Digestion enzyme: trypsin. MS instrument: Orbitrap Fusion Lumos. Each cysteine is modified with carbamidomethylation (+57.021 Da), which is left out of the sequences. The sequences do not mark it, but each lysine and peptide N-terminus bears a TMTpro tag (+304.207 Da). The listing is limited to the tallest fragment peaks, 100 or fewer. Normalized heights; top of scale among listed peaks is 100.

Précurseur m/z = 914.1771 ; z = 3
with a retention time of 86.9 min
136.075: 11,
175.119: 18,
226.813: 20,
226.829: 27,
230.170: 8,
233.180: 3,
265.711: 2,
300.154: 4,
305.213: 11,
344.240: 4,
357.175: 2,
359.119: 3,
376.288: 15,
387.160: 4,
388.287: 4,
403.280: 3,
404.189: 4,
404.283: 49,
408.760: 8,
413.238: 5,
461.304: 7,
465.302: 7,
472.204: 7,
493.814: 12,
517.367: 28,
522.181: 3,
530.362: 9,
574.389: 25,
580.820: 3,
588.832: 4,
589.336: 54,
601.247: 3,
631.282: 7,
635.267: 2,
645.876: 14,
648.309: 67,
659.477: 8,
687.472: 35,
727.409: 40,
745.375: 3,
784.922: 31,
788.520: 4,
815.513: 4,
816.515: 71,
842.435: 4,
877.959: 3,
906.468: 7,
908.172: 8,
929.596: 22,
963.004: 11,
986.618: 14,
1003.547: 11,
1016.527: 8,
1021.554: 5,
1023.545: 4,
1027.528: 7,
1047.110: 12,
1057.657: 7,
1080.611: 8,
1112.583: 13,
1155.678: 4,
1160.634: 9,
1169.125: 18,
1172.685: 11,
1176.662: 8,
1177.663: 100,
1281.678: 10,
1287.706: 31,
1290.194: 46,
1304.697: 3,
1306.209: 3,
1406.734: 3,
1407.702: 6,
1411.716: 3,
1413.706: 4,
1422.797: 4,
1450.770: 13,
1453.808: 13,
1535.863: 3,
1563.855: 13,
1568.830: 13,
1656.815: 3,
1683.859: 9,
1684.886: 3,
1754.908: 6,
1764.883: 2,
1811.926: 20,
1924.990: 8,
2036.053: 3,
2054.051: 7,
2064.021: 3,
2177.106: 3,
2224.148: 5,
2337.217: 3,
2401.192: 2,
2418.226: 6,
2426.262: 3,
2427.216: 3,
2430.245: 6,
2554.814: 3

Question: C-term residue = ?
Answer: It is arginine (R).

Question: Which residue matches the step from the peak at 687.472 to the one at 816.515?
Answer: Spacing 129.043 -> glutamate (E), residue mass 129.043.

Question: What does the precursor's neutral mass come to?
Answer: 2739.509 Da. Working: subtract the proton mass 1.00728 from the m/z, then multiply by 3.

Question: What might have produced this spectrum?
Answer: VLGLELGADDYLPKPFNDR
Confidence: 99%

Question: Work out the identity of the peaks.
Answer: 175.119 (y1); 404.189 (y3); 648.309 (y5); 1080.611 (y6); 1177.663 (y7); 589.336 (y7²⁺); 645.876 (y8²⁺); 1453.808 (y9); 727.409 (y9²⁺); 1568.830 (y10); 784.922 (y10²⁺); 1683.859 (y11); 842.435 (y11²⁺); 1754.908 (y12); 877.959 (y12²⁺); 1811.926 (y13); 906.468 (y13²⁺); 1924.990 (y14); 963.004 (y14²⁺); 2054.051 (y15); 1027.528 (y15²⁺); 2224.148 (y17); 1112.583 (y17²⁺); 2337.217 (y18); 1169.125 (y18²⁺); 404.283 (b1); 517.367 (b2); 574.389 (b3); 687.472 (b4); 816.515 (b5); 929.596 (b6); 986.618 (b7); 1057.657 (b8); 1172.685 (b9); 1287.706 (b10); 1450.770 (b11); 1563.855 (b12); 1047.110 (b14²⁺); 387.160 (y3-NH3); 631.282 (y5-NH3); 1160.634 (y7-NH3); 580.820 (y7-NH3²⁺); 2036.053 (y15-H2O); 376.288 (a1); 659.477 (a4); 788.520 (a5); 1535.863 (a12); 908.172 (precursor-H2O³⁺); 300.154 (GLE internal); 357.175 (LGAD internal); 359.119 (GADD internal); 413.238 (LGLE internal); 530.362 (PK internal); 1003.547 (PKPFND internal); 136.075 (imm(Y)); 305.213 (whole tag)

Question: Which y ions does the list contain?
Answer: y1, y3, y5, y6, y7, y8, y9, y10, y11, y12, y13, y14, y15, y17 and y18.

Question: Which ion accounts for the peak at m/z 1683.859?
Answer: That's y11 at m/z 1683.859, in other words the last 11 residues (DDYLPKPFNDR), charge 1+.